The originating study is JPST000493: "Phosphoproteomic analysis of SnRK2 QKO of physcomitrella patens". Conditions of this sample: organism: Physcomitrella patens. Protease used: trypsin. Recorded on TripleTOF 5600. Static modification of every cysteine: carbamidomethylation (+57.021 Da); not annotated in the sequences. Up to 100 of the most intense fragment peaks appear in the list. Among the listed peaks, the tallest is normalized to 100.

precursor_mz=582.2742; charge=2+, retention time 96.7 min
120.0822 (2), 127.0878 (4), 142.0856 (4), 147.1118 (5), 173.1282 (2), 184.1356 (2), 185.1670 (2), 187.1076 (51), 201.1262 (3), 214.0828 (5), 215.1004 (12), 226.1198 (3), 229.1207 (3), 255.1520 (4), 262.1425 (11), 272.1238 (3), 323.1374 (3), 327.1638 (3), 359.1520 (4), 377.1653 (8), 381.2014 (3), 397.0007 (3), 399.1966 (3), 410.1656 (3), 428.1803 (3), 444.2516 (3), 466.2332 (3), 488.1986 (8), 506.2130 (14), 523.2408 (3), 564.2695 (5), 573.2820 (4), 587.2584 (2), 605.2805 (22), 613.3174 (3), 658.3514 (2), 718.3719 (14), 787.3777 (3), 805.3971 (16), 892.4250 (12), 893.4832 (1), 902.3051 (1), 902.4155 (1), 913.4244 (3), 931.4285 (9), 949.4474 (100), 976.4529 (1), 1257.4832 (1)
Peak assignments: y1 (147.1118), y2 (262.1425), y3 (377.1653), y4 (506.2130), y5 (605.2805), y6 (718.3719), y7 (805.3971), y8 (892.4250), y9 (949.4474), b2 (215.1004), b3 (272.1238), b4 (359.1520), b7 (658.3514), b8 (787.3777), b9 (902.4155), y4-H2O (488.1986), y5-H2O (587.2584), y9-H2O (931.4285), b5-H2O (428.1803), a2 (187.1076)
Candidate: DVGSSLVEDDK
Conf.: secure
Alternative assignments: nothing close
Calculated monoisotopic mass: 1162.5354 Da
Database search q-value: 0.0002
Measured neutral mass: 1162.534 Da
Residues the ladder does not order: D1-V2